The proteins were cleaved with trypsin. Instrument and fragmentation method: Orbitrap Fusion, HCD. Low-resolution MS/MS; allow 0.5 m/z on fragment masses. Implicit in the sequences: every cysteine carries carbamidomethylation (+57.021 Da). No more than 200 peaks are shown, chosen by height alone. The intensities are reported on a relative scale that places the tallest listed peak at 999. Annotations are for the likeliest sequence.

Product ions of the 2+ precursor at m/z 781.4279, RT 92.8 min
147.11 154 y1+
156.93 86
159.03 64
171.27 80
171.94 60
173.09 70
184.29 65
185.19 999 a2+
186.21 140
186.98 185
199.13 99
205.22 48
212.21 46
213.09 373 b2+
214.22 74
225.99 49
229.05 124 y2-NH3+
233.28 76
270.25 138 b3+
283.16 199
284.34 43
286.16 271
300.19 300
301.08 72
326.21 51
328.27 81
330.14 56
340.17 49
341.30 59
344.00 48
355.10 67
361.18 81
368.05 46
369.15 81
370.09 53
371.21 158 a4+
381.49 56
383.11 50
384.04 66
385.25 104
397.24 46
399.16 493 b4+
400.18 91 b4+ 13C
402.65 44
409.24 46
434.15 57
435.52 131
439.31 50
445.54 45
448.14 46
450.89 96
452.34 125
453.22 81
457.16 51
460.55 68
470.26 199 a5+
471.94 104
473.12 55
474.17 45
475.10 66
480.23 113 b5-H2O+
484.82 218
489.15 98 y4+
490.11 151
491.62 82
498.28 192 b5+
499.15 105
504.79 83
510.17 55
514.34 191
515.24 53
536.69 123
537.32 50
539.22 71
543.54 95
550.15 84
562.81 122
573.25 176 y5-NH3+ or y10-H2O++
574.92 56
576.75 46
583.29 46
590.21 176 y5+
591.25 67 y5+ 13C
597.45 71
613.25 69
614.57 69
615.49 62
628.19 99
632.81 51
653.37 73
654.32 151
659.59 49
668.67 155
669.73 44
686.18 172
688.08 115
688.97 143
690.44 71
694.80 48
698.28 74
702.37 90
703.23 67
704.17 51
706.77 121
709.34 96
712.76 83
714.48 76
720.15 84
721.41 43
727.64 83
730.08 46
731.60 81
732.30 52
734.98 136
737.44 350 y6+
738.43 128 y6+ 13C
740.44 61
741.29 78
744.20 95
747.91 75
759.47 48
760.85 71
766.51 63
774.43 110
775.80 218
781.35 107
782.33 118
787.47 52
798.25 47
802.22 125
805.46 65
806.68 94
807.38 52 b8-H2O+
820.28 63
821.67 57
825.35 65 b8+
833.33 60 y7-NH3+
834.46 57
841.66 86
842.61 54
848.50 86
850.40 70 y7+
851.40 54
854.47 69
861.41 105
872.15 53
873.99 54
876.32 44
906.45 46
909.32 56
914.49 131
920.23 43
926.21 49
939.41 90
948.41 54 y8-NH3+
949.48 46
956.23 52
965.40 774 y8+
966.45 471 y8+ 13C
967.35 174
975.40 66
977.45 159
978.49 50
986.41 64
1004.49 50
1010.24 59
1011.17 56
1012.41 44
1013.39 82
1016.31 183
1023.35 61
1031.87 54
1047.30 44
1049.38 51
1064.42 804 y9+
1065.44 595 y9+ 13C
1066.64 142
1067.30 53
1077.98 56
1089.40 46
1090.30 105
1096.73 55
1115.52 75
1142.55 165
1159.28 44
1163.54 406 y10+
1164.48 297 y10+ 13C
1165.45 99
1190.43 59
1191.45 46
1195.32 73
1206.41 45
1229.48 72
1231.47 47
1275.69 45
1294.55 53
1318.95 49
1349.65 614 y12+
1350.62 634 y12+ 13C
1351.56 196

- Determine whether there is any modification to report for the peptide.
  Nope.

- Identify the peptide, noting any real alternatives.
  VLGEVVDLFTNEVK
How sure: 99%